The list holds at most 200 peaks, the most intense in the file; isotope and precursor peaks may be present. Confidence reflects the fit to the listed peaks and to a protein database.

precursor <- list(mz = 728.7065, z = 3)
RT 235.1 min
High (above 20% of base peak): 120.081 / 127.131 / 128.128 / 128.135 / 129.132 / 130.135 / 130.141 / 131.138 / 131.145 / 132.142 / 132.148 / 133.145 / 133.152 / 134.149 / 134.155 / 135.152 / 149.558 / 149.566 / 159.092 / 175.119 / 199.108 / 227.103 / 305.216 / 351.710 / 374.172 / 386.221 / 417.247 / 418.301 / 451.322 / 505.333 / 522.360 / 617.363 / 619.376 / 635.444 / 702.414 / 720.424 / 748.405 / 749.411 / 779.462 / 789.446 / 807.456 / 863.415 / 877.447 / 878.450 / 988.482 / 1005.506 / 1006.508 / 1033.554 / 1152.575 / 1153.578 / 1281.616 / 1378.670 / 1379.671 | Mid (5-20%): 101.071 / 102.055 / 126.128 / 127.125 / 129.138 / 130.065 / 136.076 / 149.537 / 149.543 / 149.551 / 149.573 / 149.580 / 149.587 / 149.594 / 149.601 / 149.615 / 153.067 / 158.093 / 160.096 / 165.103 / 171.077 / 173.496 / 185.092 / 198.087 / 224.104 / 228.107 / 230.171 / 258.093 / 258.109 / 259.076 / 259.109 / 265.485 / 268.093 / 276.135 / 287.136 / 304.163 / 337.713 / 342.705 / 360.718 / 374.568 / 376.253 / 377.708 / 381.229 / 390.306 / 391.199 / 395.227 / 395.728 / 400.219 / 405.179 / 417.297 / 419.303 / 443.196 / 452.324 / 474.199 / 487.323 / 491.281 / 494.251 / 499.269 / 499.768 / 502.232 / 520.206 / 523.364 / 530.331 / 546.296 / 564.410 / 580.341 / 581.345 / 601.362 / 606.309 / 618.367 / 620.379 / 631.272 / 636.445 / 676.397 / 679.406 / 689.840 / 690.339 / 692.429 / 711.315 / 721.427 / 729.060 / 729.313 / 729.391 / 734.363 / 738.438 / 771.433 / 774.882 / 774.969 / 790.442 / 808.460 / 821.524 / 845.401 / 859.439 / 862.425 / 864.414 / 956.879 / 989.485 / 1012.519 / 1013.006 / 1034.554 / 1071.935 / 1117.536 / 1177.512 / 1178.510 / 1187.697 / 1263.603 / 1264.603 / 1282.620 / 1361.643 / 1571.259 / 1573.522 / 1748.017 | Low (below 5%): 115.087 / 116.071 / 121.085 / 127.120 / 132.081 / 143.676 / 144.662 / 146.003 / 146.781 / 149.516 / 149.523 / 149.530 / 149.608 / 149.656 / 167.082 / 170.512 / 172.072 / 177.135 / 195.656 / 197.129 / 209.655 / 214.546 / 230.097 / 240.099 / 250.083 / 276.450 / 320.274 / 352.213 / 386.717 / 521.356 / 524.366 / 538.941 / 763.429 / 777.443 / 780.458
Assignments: [(451.322, "y1+"), (522.360, "y2+"), (635.444, "y3+"), (821.524, "y4+"), (376.253, "b1+"), (491.281, "b2+"), (606.309, "b3+"), (734.363, "b4+"), (863.415, "b5+"), (1177.512, "b8+"), (505.333, "y2-NH3+"), (845.401, "b5-H2O+"), (101.071, "Q immonium"), (102.055, "E immonium"), (159.092, "W immonium"), (305.216, "cleaved tag"), (126.128, "tag reporter"), (127.120, "tag reporter"), (127.125, "tag reporter"), (127.131, "tag reporter"), (128.128, "tag reporter"), (128.135, "tag reporter"), (129.132, "tag reporter"), (129.138, "tag reporter"), (130.135, "tag reporter"), (130.141, "tag reporter"), (131.138, "tag reporter"), (131.145, "tag reporter"), (132.142, "tag reporter"), (132.148, "tag reporter"), (133.145, "tag reporter"), (133.152, "tag reporter"), (134.149, "tag reporter"), (134.155, "tag reporter"), (135.152, "tag reporter"), (160.096, "W immonium M+1"), (452.324, "y1+ M+1"), (523.364, "y2+ M+1"), (524.366, "y2+ M+2"), (636.445, "y3+ M+1"), (864.414, "b5+ M+1")]
Plausible peptides: {"(tmtpro)-AN(deam)DQEPC(cam)GWWLAK(tmtpro)": "probable, 90%"}
Chemical formula: C86[13C]14H148N20[15N]4O28S; Calculated monoisotopic mass: 2183.0967 Da; Precursor error: +0.5 ppm; Intensity explained: 29%; Bond coverage: 10 of 12; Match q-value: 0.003; Source protein: RNA-binding protein FXR1 (Fxr1, Q61584); Location: 71-83; Organism: Mus musculus; Neutral mass: 2183.098 Da

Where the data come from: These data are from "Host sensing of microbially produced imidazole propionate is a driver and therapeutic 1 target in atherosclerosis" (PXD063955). The sample comes from Mus musculus. The peptides result from digestion with trypsin. Which instrument and fragmentation? Orbitrap Fusion and HCD.